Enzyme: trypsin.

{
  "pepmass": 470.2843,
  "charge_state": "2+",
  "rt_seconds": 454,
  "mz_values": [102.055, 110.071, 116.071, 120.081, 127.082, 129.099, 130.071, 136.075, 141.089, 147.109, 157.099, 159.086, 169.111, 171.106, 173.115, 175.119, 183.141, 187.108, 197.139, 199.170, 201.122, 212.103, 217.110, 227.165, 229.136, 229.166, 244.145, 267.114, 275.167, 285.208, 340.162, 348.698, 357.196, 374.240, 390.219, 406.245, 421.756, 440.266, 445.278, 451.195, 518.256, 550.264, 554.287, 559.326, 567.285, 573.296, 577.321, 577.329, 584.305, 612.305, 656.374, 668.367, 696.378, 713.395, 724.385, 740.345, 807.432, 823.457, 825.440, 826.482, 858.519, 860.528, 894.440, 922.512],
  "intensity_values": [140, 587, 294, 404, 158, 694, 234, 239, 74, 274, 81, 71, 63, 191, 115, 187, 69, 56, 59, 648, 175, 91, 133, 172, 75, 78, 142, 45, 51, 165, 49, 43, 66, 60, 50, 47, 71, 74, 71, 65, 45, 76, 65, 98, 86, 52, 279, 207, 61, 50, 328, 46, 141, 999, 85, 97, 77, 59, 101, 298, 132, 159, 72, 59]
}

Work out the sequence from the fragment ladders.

The uncharged mass of the precursor at m/z 470.2843 (2+) is 938.554 Da.

y series read C-terminus first; origin at water plus a proton (19.018):
y? 374.240: +355.222 = an open gap
y? 445.278: +71.038 = A
y? 559.326: +114.048 = N
y? 656.374: +97.048 = P
y? 713.395: +57.021 = G
y? 826.482: +113.087 = L/I
How far from the last y ion to MH+? 113.08 = L/I

Together the steps give LLGPNA[355.222 Da], with each open stretch written as its mass. Any L could be I.

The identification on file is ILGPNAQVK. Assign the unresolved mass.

Gap 355.222 -> QVK (355.222)
Peptide mass: 938.555 Da (calculated).

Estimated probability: 99%
Peak annotations:
374.240  y3 +QVK
445.278  y4 +A
559.326  y5 +N
656.374  y6 +P
713.395  y7 +G
826.482  y8 +L
340.162  int(GPNA)